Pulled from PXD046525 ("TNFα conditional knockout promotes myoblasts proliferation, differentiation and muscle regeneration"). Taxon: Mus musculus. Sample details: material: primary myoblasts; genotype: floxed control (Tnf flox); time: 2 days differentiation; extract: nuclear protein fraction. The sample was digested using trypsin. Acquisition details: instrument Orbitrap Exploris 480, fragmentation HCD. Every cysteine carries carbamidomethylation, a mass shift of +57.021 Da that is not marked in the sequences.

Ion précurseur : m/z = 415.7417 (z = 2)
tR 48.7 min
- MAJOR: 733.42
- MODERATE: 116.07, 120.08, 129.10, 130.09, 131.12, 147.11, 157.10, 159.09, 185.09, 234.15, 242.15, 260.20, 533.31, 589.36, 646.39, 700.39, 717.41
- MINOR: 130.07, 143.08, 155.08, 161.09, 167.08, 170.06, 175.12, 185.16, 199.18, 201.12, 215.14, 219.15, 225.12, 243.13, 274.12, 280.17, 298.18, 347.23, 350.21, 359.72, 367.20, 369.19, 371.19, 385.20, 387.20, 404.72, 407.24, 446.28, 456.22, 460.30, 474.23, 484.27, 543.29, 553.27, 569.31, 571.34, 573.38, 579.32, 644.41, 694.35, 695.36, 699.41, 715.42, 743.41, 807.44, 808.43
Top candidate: PSISWLK
Match confidence: secure, 98%
Modified residues: none
Theoretical neutral mass: 829.4698 Da
Mass error: -1.1 ppm
Explained intensity: 50%
Backbone bonds with an ion: 6 of 6
Measured neutral mass: 829.469 Da
Marked peaks:
| m/z | ion |
|---|---|
| 129.10 | y1-18 |
| 130.09 | y1-17 |
| 147.11 | y1 |
| 157.10 | a2 |
| 159.09 | immonium W |
| 167.08 | b2-18 |
| 185.09 | b2 |
| 201.12 | internal SI |
| 260.20 | y2 |
| 274.12 | internal SW |
| 280.17 | b3-18 |
| 298.18 | b3 |
| 367.20 | b4-18 |
| 369.19 | internal ISW-18 |
| 385.20 | b4 |
| 387.20 | internal ISW |
| 474.23 | internal SISW |
| 533.31 | y4 |
| 553.27 | b5-18 |
| 646.39 | y5 |
| 715.42 | y6-18 |
| 733.42 | y6 |